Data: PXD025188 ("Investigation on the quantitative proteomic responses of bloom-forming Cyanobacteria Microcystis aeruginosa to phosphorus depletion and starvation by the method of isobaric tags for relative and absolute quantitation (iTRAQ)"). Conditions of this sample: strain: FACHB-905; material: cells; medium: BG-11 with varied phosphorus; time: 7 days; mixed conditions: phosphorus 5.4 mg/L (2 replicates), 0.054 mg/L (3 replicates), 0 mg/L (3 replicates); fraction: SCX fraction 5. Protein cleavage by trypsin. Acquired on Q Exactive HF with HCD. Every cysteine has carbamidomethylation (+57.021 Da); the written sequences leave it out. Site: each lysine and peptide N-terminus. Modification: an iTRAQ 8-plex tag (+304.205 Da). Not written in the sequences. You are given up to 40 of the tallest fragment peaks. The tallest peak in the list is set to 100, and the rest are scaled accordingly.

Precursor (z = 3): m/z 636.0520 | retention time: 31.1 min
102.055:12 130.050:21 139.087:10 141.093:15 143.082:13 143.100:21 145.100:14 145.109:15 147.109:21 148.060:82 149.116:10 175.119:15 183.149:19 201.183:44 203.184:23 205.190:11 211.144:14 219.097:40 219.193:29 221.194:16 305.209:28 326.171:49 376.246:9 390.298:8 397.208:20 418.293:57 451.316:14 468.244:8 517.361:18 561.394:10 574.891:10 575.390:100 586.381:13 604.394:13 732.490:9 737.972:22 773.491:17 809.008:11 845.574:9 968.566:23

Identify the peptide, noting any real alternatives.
{"IVSIKPLN(deam)AAAAQ(deam)": "95%"}

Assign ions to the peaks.
130.05 is y1-H2O, 143.08 is internal-AA, 148.06 is y1, 183.15 is internal-PL-CO, 211.14 is internal-PL, 219.10 is y2, 305.21 is cleaved tag, 326.17 is internal-PLN(deam), 390.30 is a1, 397.21 is internal-PLN(deam)A, 418.29 is b1, 468.24 is internal-PLN(deam)AA, 517.36 is b2, 575.39 is b5 2+, 586.38 is b3-H2O, 604.39 is b3, 732.49 is internal-VSIK, 737.97 is b8 2+, 773.49 is b9 2+, 809.01 is b10 2+